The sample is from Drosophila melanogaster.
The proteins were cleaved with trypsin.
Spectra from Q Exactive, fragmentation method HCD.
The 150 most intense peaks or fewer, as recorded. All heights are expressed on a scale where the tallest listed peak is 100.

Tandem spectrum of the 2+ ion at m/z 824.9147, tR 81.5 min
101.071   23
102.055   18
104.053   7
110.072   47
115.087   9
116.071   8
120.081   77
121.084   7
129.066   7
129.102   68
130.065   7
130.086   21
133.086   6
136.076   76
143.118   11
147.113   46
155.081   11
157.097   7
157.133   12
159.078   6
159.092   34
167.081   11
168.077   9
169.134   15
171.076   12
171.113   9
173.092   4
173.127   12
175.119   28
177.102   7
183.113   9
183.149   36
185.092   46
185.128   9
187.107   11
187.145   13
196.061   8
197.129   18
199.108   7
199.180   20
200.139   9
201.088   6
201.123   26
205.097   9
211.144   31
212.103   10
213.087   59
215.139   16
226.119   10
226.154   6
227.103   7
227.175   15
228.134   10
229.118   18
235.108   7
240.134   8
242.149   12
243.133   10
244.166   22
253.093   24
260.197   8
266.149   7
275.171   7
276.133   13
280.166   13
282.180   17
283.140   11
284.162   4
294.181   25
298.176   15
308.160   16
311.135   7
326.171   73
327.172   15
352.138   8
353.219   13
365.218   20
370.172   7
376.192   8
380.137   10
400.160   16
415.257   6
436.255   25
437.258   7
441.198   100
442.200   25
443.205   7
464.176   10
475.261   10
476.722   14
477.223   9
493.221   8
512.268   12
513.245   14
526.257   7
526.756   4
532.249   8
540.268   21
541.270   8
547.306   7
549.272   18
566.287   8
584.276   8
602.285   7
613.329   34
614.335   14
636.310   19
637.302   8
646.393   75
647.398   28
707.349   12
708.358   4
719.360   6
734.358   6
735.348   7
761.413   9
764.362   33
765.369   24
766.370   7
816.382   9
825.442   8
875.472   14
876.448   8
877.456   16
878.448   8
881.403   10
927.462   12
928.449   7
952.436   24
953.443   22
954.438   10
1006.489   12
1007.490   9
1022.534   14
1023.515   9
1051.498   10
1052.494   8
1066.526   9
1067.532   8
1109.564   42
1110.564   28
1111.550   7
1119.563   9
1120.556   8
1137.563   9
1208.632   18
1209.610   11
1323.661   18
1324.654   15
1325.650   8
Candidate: DPLDVSFNDPIAAFK
Certainty: 99%
Modified residues: none
Chemical formula: C76H113N17O24
Calculated mass: 1647.8144 Da
Error: +0.2 ppm
Bond coverage: 11 of 14
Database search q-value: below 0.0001
Source protein: Proline dehydrogenase 1, mitochondrial (slgA, Q04499)
Fragment annotation: imm(F) 120.081; imm(F) M+1 121.084; y1-H2O 129.102; y1-NH3 130.086; y1 147.113; a2 185.092; b2 213.087; internal PIA 282.180; y2 294.181; a3 298.176; b3-H2O 308.160; b3 326.171; b3 M+1 327.172; internal PIAA 353.219; y3 365.218; y4 436.255; y4 M+1 437.258; b4 441.198; b4 M+1 442.200; b4 M+2 443.205; internal SFND 464.176; a5 512.268; b5 540.268; b5 M+1 541.270; y6 646.393; y6 M+1 647.398; y7 761.413; y9 1022.534; y10 1109.564; y10 M+1 1110.564; y11 1208.632; y12 1323.661; y12 M+1 1324.654; y12 M+2 1325.650